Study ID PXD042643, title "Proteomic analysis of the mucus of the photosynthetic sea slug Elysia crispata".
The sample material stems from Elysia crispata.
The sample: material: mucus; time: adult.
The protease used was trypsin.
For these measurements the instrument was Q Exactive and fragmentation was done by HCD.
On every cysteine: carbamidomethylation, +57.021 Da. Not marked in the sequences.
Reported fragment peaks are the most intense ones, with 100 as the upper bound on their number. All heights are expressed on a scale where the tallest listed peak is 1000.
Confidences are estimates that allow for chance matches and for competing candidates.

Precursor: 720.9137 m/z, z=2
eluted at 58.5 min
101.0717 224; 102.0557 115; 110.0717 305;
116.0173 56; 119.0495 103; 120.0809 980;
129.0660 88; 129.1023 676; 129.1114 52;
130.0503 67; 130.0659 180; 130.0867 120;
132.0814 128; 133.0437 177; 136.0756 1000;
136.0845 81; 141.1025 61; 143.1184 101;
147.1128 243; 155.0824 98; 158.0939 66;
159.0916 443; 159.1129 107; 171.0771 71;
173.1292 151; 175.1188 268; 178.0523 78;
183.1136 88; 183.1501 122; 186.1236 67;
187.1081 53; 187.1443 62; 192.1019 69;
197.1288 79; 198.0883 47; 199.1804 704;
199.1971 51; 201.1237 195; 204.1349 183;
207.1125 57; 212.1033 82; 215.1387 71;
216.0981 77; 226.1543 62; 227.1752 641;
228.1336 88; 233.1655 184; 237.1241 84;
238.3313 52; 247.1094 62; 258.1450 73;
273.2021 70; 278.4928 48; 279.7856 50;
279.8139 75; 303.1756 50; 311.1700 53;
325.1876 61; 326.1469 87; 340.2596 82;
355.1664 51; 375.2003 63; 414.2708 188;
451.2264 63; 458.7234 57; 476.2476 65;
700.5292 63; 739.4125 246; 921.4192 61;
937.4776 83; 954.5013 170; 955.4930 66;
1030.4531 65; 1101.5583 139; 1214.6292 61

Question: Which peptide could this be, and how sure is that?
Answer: LIIFNTPNNPLGK - 99%

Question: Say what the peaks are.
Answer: 120.0809 = imm. F, 129.1023 = y1-H2O+, 130.0867 = y1-NH3+, 147.1128 = y1+, 186.1236 = y2-H2O+, 187.1081 = y2-NH3+, 199.1804 = a2+, 204.1349 = y2+, 227.1752 = b2+, 325.1876 = int(NPL), 326.1469 = int(PNN), 340.2596 = b3+, 375.2003 = int(IFN), 414.2708 = y4+, 476.2476 = int(IFNT), 739.4125 = y7+, 937.4776 = y9-NH3+, 954.5013 = y9+